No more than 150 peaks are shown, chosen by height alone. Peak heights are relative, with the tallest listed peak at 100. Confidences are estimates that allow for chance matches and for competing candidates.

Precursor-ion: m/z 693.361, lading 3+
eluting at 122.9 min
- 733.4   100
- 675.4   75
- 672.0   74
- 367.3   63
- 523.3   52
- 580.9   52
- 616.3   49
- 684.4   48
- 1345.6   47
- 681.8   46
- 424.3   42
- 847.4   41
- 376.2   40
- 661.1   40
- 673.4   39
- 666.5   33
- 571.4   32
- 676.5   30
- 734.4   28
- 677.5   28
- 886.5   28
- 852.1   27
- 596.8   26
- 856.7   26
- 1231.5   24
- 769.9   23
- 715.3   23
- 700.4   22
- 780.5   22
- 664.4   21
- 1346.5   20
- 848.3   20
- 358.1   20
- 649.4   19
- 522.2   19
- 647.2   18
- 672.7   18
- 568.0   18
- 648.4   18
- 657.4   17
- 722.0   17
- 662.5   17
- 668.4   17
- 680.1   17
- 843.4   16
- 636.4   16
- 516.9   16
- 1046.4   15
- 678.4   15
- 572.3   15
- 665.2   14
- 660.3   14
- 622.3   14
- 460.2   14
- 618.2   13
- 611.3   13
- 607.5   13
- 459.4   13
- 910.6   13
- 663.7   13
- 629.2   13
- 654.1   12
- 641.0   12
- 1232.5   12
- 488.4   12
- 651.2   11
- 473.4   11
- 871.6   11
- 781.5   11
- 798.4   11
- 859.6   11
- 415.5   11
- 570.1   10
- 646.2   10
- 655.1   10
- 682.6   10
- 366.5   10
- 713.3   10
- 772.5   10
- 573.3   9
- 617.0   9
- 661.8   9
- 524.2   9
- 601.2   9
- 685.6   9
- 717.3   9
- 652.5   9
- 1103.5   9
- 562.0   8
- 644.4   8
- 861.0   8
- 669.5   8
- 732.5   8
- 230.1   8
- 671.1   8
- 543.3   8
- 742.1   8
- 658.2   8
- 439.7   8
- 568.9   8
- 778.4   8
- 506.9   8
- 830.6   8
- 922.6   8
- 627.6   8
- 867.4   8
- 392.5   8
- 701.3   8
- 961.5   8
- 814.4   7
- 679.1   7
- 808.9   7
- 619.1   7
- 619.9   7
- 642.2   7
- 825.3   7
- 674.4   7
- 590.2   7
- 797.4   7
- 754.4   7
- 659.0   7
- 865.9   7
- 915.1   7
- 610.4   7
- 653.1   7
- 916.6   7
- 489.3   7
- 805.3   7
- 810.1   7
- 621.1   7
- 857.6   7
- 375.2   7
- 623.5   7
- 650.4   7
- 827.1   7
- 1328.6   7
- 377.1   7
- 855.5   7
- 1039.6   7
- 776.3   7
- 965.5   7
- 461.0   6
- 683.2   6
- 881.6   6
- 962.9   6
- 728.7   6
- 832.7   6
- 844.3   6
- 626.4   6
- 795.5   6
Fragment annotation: 376.2 y1 +K[TMT6plex] | 523.3 y2 +M[Oxidation] | 636.4 y3 +L | 733.4 y4 +P | 367.3 y4(2+) | 847.4 y5 +N | 424.3 y5(2+) | 488.4 y7(2+) +GA | 516.9 y8(2+) +G | 596.8 y9(2+) +C[Carbamidomethyl] | 661.1 y10(2+) +E | 754.4 y12(2+) +EG | 571.4 b3 +[TMT6plex]-ELV | 700.4 b4 +E | 886.5 b6 +GE | 1046.4 b7 +C[Carbamidomethyl] | 1103.5 b8 +G | 580.9 b9(2+) +G | 1231.5 b10 +A | 616.3 b10(2+) | 1345.6 b11 +N | 673.4 b11(2+) | 722.0 b12(2+) +P | 778.4 b13(2+) +L | 1328.6 b11-NH3 | 543.3 a3 or b8-H2O(2+) | 852.1 b14(2+) or y14-NH3(2+) | 377.1 y1 isotope | 524.2 y2 isotope | 572.3 b3 isotope | 701.3 b4 isotope | 734.4 y4 isotope | 848.3 y5 isotope | 1232.5 b10 isotope | 1346.5 b11 isotope
Peptide: [TMT6plex]-ELVEGEC[Carbamidomethyl]GGANPLM[Oxidation]K[TMT6plex] (very strong)
Monoisotopic mass: 2077.0590 Da | Intensity explained: 40% | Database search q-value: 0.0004 | From protein: Peroxisomal targeting signal 1 receptor (Pex5, O09012) | Species: Mus musculus | Precursor neutral mass: 2077.061 Da | Residues the ladder does not order: E1-V3

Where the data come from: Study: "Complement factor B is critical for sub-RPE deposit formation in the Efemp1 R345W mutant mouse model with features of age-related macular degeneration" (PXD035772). organism=Mus musculus. The protease here was trypsin. Setup: Orbitrap Fusion Lumos, CID. Fragment tolerance: 0.5 m/z.